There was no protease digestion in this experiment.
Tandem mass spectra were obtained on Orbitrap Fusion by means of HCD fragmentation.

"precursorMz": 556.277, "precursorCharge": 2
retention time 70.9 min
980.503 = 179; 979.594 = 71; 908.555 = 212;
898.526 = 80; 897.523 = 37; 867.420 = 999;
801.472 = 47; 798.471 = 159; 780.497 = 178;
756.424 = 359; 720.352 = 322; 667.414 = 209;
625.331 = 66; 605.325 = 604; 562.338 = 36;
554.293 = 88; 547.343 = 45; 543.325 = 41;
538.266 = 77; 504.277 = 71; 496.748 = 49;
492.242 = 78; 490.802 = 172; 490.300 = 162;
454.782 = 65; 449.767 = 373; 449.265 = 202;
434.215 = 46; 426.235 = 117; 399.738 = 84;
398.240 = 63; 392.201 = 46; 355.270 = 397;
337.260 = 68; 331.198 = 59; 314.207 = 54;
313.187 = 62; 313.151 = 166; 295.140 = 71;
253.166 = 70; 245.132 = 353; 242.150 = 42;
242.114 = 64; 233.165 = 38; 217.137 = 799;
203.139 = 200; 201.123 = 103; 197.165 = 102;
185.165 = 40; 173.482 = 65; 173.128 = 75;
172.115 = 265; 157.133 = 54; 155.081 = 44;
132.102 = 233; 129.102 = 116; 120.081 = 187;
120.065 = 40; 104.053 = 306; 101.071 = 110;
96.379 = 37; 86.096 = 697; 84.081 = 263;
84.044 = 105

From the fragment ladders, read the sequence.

Precursor m/z 556.277, charge 2+, neutral mass 1110.539 Da.

y ladder from the C-terminus, baseline water + proton = 19.018:
y1 120.065: +101.047 = T
y(n) 492.242: +372.177 = tentatively W + W
y(n) 605.325: +113.083 = L/I
y(n) 720.352: +115.027 = D
y(n) 867.420: +147.068 = F
y(n) 980.503: +113.083 = L/I
Spacing between the final y ion and MH+: 131.04 = M

Take a proton (1.007) as the start and read the b series from the N-terminus:
b2 245.132: +244.125 = a gap consistent with F + P, or L/I + M
b3 392.201: +147.069 = F

These singly charged ions give only part of the sequence: MLFDL<372.177>T. Each L may be isoleucine.

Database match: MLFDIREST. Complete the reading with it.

372.177 = RES (calculated 372.176)
The peptide's calculated mass is 1110.538 Da.

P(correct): 0.99
Matched peaks:
ion	m/z
y_7	867.420
a_2	217.137
Imm-L/I	86.096
y_5	605.325
b_2	245.132
y_6	720.352
Imm-M	104.053
Imm-F	120.081
y_8	980.503
Imm-E-H2O	84.044
y_4	492.242
b_8++	496.748
y_7++	434.215
b_3	392.201
y_1	120.065
Looks chimeric with: KLLPGSAIQAL (2+, m/z 555.85): y_1 132.102, y_2 203.139, y_3 331.198, b_3 355.270, b_7 667.414, y_8 756.424, b_8 780.497, b_9 908.555, b_10 979.594